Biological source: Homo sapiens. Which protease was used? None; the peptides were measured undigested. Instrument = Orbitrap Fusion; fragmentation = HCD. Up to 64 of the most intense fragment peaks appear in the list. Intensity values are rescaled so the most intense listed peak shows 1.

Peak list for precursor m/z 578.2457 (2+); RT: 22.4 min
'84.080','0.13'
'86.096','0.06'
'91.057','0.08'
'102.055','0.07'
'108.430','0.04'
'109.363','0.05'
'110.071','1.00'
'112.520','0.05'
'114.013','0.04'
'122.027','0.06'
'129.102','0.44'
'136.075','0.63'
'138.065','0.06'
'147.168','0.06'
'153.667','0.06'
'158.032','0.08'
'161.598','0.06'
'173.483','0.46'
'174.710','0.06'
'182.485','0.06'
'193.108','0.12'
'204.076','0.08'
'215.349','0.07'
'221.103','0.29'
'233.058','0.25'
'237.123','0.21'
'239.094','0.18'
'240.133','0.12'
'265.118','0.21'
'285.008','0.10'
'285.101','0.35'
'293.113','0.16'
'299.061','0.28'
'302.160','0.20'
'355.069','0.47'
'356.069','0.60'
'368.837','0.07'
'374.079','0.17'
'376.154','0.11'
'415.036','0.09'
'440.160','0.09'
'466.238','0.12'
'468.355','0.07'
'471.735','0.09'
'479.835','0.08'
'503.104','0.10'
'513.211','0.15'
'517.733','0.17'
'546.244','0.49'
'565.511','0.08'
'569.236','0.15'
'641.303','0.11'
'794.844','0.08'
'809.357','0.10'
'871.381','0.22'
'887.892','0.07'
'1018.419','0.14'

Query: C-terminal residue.
C = cysteine.

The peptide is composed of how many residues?
Peptide length = 9 residues.

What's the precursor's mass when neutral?
1154.477 Da, obtained as 2 × (m/z − 1.00728).

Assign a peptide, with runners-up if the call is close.
HM[+15.9949]VEKTYEC 99%

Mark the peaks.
{"122.027": "y1 +C", "871.381": "y7", "1018.419": "y8 +M[+15.9949]", "285.101": "b2 +HM[+15.9949]", "513.211": "b4 +VE", "641.303": "b5 +K", "517.733": "b8++ +TYE", "233.058": "y2-H2O", "221.103": "b2-CH4SO", "546.244": "precursor-CH4SO++", "569.236": "precursor-H2O++", "376.154": "int M[+15.9949]VE", "84.080": "imm K-NH3", "102.055": "imm E", "110.071": "imm H", "136.075": "imm Y"}

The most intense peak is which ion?
m/z 110.071 = imm H; the immonium ion of histidine.

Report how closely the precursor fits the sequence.
Theory gives m/z 578.2441; the error is then +2.8 ppm.

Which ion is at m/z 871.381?
m/z 871.381, ion y7, the last 7 residues (VEKTYEC), charge 1+.

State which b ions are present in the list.
b2, b4, b5 and b8.